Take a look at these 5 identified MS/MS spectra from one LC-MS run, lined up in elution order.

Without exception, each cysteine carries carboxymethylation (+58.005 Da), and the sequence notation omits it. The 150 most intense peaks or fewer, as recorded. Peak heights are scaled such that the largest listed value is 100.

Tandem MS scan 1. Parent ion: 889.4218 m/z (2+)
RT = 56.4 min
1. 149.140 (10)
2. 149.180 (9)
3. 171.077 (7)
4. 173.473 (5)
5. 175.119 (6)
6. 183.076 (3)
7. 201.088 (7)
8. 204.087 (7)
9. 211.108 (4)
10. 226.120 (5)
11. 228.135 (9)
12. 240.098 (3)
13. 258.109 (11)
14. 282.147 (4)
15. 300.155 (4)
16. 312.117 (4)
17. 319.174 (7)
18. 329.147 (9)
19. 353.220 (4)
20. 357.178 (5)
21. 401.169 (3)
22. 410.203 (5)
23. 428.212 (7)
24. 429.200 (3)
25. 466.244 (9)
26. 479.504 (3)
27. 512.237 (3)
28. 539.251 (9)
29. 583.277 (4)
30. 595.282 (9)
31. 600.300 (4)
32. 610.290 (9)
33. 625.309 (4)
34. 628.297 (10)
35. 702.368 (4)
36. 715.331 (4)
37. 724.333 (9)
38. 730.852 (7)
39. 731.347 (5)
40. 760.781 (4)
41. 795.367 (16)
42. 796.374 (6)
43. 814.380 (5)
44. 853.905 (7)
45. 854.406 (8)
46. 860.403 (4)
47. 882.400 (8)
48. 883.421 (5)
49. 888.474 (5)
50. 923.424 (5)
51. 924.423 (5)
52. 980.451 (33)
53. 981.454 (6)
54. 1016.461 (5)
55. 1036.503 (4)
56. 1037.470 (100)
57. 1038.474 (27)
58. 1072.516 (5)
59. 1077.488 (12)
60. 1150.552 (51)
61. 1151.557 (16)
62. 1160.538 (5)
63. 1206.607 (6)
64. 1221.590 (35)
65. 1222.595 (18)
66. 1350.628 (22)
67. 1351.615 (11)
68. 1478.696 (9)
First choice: EAVQEALGGQAEEFSGR
Estimated confidence: 0.99
Runners-up: n/a
Mods: none
Fragment annotation: y1 = 175.119; y3 = 319.174; y4 = 466.244; y5 = 595.282; y6 = 724.333; y7 = 795.367; y8 = 923.424; y9 = 980.451; y10 = 1037.470; y11 = 1150.552; y12 = 1221.590; y13 = 1350.628; y14 = 1478.696; b2 = 201.088; b3 = 300.155; b4 = 428.212; b6 = 628.297; y14-H2O²⁺ = 730.852; b2-H2O = 183.076; b3-H2O = 282.147; b4-H2O = 410.203; b5-H2O = 539.251; b6-H2O = 610.290; b11-H2O = 1036.503; a6 = 600.300; int VQ = 228.135; int QE-H2O = 240.098; int QE = 258.109; int QEA = 329.147; int VQE = 357.178; y14-H2O²⁺+i = 731.347; y7+i = 796.374; y8+i = 924.423; y9+i = 981.454; y10+i = 1038.474; y11+i = 1151.557; y12+i = 1222.595

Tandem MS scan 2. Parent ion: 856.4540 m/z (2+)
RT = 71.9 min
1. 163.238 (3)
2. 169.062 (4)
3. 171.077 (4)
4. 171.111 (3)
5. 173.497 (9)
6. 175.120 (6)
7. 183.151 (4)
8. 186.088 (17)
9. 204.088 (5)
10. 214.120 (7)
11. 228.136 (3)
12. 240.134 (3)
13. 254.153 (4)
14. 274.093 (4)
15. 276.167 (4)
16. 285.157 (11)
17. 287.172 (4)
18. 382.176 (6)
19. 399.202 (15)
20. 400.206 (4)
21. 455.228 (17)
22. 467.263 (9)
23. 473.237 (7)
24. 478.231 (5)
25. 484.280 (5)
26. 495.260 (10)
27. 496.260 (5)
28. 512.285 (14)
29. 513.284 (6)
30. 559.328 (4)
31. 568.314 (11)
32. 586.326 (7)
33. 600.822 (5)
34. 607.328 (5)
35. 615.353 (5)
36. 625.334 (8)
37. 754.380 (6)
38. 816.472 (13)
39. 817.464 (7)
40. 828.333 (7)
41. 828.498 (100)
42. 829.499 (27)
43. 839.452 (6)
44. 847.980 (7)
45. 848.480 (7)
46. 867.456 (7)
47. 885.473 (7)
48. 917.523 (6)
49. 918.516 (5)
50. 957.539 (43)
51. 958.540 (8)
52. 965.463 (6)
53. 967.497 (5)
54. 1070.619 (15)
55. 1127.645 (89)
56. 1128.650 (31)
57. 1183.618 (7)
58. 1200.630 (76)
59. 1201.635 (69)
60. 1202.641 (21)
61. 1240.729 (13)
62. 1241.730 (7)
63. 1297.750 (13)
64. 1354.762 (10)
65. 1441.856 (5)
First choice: ANVNIPADTPLMLQSK
Estimated confidence: 0.90
Runners-up: n/a
Mods: none
Fragment annotation: y7 = 816.472; y8 = 917.523; y11 = 1200.630; y11²⁺ = 600.822; b2 = 186.088; b3 = 285.157; b4 = 399.202; b5 = 512.285; y11-NH3 = 1183.618; b2-NH3 = 169.062; b4-NH3 = 382.176; b5-NH3 = 495.260; b4+i = 400.206; b5-NH3+i = 496.260; b5+i = 513.284; y11+i = 1201.635; y11+2i = 1202.641

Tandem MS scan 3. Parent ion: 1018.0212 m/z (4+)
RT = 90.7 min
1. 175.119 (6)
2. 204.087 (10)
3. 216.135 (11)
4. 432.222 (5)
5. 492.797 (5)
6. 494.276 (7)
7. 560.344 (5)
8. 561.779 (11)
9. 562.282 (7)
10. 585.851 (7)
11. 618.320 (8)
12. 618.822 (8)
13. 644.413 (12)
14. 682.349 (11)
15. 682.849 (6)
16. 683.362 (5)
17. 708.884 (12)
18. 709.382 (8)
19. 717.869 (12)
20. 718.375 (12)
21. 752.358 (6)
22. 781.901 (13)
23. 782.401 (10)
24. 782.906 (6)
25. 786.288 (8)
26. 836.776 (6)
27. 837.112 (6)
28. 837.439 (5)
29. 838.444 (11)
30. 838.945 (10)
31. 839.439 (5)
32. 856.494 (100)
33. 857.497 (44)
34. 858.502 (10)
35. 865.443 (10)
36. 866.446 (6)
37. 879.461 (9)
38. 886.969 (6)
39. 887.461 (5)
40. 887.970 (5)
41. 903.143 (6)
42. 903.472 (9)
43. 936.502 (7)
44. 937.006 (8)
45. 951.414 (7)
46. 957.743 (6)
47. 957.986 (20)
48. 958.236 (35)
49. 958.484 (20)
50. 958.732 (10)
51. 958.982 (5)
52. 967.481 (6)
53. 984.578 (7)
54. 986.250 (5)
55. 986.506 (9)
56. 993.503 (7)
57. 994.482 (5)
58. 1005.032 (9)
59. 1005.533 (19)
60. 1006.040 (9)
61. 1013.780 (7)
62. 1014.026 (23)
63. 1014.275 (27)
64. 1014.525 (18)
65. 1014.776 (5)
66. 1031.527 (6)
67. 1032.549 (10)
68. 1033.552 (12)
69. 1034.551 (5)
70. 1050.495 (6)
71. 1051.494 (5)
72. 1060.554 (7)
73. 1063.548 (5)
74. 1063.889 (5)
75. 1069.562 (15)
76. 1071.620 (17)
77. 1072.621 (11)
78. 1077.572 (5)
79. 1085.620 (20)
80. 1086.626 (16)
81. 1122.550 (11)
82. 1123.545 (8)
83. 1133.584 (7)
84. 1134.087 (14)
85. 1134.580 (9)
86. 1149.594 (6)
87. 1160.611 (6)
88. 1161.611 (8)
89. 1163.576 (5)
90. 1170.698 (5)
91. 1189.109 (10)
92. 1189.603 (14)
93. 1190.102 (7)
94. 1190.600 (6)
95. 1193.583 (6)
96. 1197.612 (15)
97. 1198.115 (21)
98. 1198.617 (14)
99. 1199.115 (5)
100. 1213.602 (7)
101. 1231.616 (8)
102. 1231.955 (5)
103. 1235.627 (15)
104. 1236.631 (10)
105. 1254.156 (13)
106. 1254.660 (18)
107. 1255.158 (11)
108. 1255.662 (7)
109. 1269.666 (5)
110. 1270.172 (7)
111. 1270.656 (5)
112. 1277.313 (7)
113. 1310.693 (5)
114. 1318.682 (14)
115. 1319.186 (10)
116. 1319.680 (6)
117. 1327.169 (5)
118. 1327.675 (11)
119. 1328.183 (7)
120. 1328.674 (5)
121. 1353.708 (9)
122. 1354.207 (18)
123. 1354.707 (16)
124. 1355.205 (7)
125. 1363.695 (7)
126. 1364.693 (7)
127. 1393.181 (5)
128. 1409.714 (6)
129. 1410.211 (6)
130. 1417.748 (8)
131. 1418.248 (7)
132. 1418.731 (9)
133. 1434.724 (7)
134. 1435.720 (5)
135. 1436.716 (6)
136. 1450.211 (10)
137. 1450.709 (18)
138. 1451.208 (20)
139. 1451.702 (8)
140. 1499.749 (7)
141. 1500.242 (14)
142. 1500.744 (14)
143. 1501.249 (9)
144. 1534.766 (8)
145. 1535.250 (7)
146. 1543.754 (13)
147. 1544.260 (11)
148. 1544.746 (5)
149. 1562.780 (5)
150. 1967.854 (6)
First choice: KLHDEEIQELQAQIQEQHVQIDMDVSKPDLTAALR
Estimated confidence: 0.99
Runners-up: n/a
Mods: none
Fragment annotation: y1 = 175.119; y6 = 644.413; y8 = 856.494; y9 = 984.578; y9²⁺ = 492.797; y10 = 1071.620; y11 = 1170.698; y11²⁺ = 585.851; y13²⁺ = 708.884; y16²⁺ = 886.969; y17²⁺ = 936.502; y18²⁺ = 1005.032; y20²⁺ = 1133.584; y21²⁺ = 1197.612; y22²⁺ = 1254.156; y24²⁺ = 1353.708; y25²⁺ = 1417.748; y30³⁺ = 1149.594; b4 = 494.276; b6 = 752.358; b7 = 865.443; b8 = 993.503; b9 = 1122.550; b9²⁺ = 561.779; b10 = 1235.627; b10²⁺ = 618.320; b11 = 1363.695; b11²⁺ = 682.349; b12 = 1434.724; b12²⁺ = 717.869; b13 = 1562.780; b13²⁺ = 781.901; b14²⁺ = 838.444; b21²⁺ = 1269.666; b22²⁺ = 1327.169; b24²⁺ = 1450.211; b25²⁺ = 1499.749; y19-NH3²⁺ = 1060.554; y21-NH3²⁺ = 1189.109; b16-H2O²⁺ = 957.986; b26-NH3²⁺ = 1534.766; p-NH3⁴⁺ = 1013.780; int SK = 216.135; b9²⁺+i = 562.282; b10²⁺+i = 618.822; b11²⁺+i = 682.849; y13²⁺+i = 709.382; b12²⁺+i = 718.375; b13²⁺+i = 782.401; b13²⁺+2i = 782.906; b14²⁺+i = 838.945; y8+i = 857.497; y8+2i = 858.502; b7+i = 866.446; y17²⁺+i = 937.006; b16-H2O²⁺+i = 958.484; b16-H2O²⁺+2i = 958.982; y18²⁺+i = 1005.533; y18²⁺+2i = 1006.040; p-NH3⁴⁺+i = 1014.026; p-NH3⁴⁺+2i = 1014.275; p-NH3⁴⁺+3i = 1014.525; y10+i = 1072.621; b9+i = 1123.545; y20²⁺+i = 1134.087; y20²⁺+2i = 1134.580; y21-NH3²⁺+i = 1189.603; y21-NH3²⁺+2i = 1190.102; y21-NH3²⁺+3i = 1190.600; y21²⁺+i = 1198.115; y21²⁺+2i = 1198.617; y21²⁺+3i = 1199.115; b10+i = 1236.631; y22²⁺+i = 1254.660; y22²⁺+2i = 1255.158; y22²⁺+3i = 1255.662; b21²⁺+i = 1270.172; b22²⁺+i = 1327.675; b22²⁺+2i = 1328.183; b22²⁺+3i = 1328.674; y24²⁺+i = 1354.207; y24²⁺+2i = 1354.707; y24²⁺+3i = 1355.205; b11+i = 1364.693; y25²⁺+i = 1418.248; b12+i = 1435.720; b12+2i = 1436.716; b24²⁺+i = 1450.709; b24²⁺+2i = 1451.208; b24²⁺+3i = 1451.702; b25²⁺+i = 1500.242; b25²⁺+2i = 1500.744; b25²⁺+3i = 1501.249

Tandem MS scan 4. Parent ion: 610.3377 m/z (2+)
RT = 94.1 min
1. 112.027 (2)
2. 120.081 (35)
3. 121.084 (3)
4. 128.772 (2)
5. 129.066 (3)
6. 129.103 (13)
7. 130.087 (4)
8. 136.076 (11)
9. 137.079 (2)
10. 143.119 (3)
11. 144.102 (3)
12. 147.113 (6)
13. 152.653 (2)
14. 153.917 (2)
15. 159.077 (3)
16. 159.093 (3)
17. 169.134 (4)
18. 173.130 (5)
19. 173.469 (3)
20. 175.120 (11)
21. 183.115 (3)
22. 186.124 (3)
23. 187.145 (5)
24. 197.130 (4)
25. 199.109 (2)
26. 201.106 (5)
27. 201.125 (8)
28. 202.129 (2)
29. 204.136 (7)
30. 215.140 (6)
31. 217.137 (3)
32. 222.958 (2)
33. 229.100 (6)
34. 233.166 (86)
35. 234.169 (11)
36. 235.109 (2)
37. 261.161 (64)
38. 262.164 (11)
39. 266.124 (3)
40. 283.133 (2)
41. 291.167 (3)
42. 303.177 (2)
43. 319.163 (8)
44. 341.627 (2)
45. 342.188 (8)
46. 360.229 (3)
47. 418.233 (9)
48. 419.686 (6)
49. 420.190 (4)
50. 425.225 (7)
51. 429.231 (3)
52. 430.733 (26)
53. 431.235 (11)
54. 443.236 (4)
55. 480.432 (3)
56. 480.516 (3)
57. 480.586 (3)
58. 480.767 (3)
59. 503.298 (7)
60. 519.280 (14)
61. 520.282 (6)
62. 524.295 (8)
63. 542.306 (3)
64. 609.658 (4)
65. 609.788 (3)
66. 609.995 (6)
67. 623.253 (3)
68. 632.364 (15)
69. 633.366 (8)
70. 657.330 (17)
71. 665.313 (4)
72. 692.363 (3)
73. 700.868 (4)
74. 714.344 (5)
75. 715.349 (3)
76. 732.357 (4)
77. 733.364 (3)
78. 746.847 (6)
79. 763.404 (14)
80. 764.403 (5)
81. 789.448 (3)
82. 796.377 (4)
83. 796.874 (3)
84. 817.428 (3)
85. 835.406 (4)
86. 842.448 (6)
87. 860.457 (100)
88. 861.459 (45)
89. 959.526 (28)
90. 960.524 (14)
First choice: FIVPMLTVDGK
Estimated confidence: 0.90
Runners-up: n/a
Mods: none
Fragment annotation: y1 = 147.113; y2 = 204.136; y3 = 319.163; y4 = 418.233; y5 = 519.280; y6 = 632.364; y7 = 763.404; y8 = 860.457; y8²⁺ = 430.733; y9 = 959.526; b2 = 261.161; b3 = 360.229; y1-H2O = 129.103; y1-NH3 = 130.087; y2-H2O = 186.124; y8-H2O = 842.448; a2 = 233.166; int VP-CO = 169.134; int TV-CO = 173.130; int TV-H2O = 183.115; int LT-CO = 187.145; int VP = 197.130; int PM-CO = 201.106; int TV = 201.125; int LT = 215.140; int PM = 229.100; int PML = 342.188; int PMLT = 443.236; int PMLTV = 542.306; int PMLTVD = 657.330; immonium F = 120.081; immonium F+i = 121.084; int TV+i = 202.129; a2+i = 234.169; b2+i = 262.164; y8²⁺+i = 431.235; y5+i = 520.282; y6+i = 633.366; y7+i = 764.403; y8+i = 861.459; y9+i = 960.524

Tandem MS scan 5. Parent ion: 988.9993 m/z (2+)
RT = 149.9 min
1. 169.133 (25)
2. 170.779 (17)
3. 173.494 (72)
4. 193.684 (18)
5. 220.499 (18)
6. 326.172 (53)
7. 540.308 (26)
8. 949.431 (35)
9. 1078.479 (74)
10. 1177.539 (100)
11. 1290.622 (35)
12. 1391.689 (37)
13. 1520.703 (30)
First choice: IFPVETLVEEAIQCAEK
Estimated confidence: 0.90
Runners-up: n/a
Mods: only the fixed ones
Fragment annotation: y8 = 949.431; y9 = 1078.479; y10 = 1177.539; y11 = 1290.622; y12 = 1391.689; y13 = 1520.703; int PVE = 326.172

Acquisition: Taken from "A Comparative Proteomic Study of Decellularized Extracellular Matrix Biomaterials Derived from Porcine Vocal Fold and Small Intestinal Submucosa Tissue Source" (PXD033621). The sample originates from Sus scrofa. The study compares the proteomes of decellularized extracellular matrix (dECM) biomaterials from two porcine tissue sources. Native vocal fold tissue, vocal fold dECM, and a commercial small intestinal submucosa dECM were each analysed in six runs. Sample conditions: material: vocal fold; treatment: decellularized. Enzyme used for proteolysis: trypsin. Data acquired on Orbitrap Fusion.